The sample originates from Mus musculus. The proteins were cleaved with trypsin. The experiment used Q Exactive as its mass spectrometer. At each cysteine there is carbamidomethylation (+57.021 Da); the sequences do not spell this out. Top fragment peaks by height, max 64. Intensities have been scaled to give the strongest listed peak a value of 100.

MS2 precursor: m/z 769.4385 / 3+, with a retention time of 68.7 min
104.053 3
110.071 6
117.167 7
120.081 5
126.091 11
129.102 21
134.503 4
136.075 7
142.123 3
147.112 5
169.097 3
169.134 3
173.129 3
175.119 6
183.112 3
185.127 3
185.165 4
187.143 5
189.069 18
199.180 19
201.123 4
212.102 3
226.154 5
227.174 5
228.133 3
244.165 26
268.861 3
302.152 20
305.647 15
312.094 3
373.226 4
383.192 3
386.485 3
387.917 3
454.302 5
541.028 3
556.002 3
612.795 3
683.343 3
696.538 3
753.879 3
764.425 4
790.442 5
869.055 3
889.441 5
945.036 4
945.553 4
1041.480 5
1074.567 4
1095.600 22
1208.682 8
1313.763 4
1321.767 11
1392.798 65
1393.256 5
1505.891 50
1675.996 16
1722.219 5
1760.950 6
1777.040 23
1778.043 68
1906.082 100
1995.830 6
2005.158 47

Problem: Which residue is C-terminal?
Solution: That is arginine (R).

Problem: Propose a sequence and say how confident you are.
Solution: MGLVETK(+42.01)LAIIPGGGGTQRLPR
Probability correct: 0.99

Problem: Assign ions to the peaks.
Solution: {"imm. M": 104.053, "imm. K(ac)-NH3": 126.091, "y1": 175.119, "int. LA": 185.127, "b2": 189.069, "int. II-CO": 199.180, "int. PGG": 212.102, "int. II": 227.174, "b3": 302.152, "y18-NH3++": 945.036, "y11": 1095.600, "y12": 1208.682, "y13": 1321.767, "y14": 1392.798, "y15": 1505.891, "y16": 1675.996, "y17": 1777.040, "y18": 1906.082, "y19": 2005.158}

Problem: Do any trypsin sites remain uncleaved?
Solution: The sequence shows 1: after R19.